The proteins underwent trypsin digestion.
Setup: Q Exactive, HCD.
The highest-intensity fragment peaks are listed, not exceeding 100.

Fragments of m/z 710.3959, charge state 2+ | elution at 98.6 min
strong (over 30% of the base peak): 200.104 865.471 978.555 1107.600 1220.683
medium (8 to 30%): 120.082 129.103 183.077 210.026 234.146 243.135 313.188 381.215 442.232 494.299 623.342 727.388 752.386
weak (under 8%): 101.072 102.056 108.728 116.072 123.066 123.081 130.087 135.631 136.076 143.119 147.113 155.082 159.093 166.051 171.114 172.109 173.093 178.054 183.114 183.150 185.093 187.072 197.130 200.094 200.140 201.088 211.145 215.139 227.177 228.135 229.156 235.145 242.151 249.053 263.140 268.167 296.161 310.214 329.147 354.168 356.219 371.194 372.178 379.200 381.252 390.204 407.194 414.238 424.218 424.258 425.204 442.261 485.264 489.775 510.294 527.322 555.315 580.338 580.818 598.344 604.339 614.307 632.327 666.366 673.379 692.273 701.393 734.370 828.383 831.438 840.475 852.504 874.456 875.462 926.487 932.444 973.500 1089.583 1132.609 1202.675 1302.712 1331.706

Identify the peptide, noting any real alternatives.
AQLEILEELFSK
ID confidence: 0.99

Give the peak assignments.
Q immonium (101.072), E immonium (102.056), F immonium (120.082), y1-H2O (129.103), y1-NH3 (130.087), y1 (147.113), a2 (172.109), b2-NH3 (183.077), b2 (200.104), int. LE-CO (215.139), int. IL (227.177), y2 (234.146), int. QL (242.151), int. LE (243.135), b3-NH3 (296.161), b3 (313.188), int. LEE-H2O (354.168), int. LEI (356.219), int. QLE (371.194), int. LEE (372.178), y3 (381.215), int. ELF (390.204), a4 (414.238), b4-H2O (424.218), b4-NH3 (425.204), b4 (442.232), int. EILE (485.264), y4 (494.299), a5 (527.322), b5 (555.315), y5 (623.342), y11-NH3^2+ (666.366), precursor-H2O^2+ (701.393), y6-H2O (734.370), y6 (752.386), y7 (865.471), b8 (926.487), y8 (978.555), y9-H2O (1089.583), y9 (1107.600), y10-H2O (1202.675), y10 (1220.683), y11-NH3 (1331.706)

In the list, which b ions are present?
b2, b3, b4, b5 and b8.